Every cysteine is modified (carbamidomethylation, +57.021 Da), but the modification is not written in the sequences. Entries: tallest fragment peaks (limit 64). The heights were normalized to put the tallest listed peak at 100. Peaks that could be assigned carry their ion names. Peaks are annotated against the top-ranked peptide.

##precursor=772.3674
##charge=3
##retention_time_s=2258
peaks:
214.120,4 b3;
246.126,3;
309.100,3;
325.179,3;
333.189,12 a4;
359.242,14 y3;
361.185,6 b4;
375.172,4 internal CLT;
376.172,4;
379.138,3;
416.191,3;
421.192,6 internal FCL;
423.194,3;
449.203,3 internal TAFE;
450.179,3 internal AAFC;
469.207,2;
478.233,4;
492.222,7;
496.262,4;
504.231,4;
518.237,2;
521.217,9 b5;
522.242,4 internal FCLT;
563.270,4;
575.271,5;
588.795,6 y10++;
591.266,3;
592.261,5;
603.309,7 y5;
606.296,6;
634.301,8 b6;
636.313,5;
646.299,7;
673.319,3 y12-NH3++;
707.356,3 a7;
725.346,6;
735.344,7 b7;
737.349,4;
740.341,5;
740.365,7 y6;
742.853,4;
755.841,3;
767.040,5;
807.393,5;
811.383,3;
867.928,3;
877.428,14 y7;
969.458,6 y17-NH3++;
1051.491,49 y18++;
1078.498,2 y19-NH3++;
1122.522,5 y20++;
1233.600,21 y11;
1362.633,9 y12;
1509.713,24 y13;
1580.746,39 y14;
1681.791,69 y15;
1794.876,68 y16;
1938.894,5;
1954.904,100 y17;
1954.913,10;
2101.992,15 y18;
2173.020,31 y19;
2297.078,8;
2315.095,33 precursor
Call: AAAFCLTAFEGGELHHEDLAR - 99%
Mods: only the fixed ones
Formula: C101H151N29O32S
Monoisotopic mass: 2314.0801 Da
Share of listed intensity explained: 81%
Backbone bonds with an ion: 15 of 20
Taxon: Caulobacter vibrioides
Neutral mass: 2314.080 Da
Order taken from the database: G12-L14, E17-D18, L19-R21

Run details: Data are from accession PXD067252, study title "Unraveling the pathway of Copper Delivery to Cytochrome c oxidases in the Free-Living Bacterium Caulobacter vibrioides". The sample was obtained from Caulobacter vibrioides NA1000. Sample details: strain: NA1000; material: whole cells. Proteolysis was carried out with trypsin. These spectra were measured on timsTOF Pro.